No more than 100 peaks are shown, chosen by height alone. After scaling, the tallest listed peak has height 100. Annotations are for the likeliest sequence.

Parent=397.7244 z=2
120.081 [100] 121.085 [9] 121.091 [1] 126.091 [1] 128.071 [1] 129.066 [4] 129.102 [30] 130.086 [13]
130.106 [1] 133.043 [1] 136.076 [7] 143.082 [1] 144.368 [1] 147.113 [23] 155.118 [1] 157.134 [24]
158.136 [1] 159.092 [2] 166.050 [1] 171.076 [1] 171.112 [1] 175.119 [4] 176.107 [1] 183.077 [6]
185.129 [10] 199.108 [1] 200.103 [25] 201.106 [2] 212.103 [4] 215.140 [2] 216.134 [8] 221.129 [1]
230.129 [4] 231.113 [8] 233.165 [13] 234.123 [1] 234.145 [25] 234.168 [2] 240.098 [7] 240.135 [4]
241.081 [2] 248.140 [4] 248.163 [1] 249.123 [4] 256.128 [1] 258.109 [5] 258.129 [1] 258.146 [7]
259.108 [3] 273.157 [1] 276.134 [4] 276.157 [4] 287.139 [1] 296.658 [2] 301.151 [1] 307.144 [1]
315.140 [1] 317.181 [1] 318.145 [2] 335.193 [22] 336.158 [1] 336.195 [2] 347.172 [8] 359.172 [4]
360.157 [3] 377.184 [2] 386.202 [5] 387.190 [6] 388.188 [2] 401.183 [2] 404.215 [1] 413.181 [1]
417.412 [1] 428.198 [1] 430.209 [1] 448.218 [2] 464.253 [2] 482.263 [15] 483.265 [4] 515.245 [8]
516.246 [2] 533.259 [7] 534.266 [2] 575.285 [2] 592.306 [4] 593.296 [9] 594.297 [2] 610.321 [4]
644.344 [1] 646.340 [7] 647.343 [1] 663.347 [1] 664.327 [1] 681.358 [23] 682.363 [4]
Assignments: 147.11 y(1), 234.15 y(2), 335.19 y(3), 482.26 y(4), 610.32 y(5), 681.36 y(6), 185.13 b(2), 129.10 y(1)-H2O, 130.09 y(1)-NH3, 216.13 y(2)-H2O, 317.18 y(3)-H2O, 464.25 y(4)-H2O, 592.31 y(5)-H2O, 593.30 y(5)-NH3, 296.66 y(5)-H2O++, 663.35 y(6)-H2O, 664.33 y(6)-NH3, 157.13 a(2), 200.10 int. AQ, 221.13 int. FT-CO, 231.11 int. FT-H2O, 248.14 int. QF-CO, 249.12 int. FT, 276.13 int. QF, 318.15 int. FTS-H2O, 336.16 int. FTS, 347.17 int. AQF, 359.17 int. QFT-H2O, 377.18 int. QFT, 448.22 int. AQFT, 120.08 imm F, 121.09 imm F isotope, 130.11 y(1)-H2O isotope, 158.14 a(2) isotope, 201.11 int. AQ isotope, 336.20 y(3) isotope, 483.27 y(4) isotope, 594.30 y(5)-NH3 isotope, 682.36 y(6) isotope
Possible peptides: {"IAQFTSK": "almost certain, 99%"}
Chemical formula: C36H59N9O11
Mass error: +1.1 ppm
Species: Treponema denticola
Residues the ladder does not order: none

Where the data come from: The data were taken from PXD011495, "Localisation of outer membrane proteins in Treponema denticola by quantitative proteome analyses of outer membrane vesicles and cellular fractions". Origin (species): Treponema denticola ATCC 35405. Sample conditions: strain: ATCC 35405. The enzyme used for digestion was trypsin. Data were collected with HCD fragmentation on Q Exactive.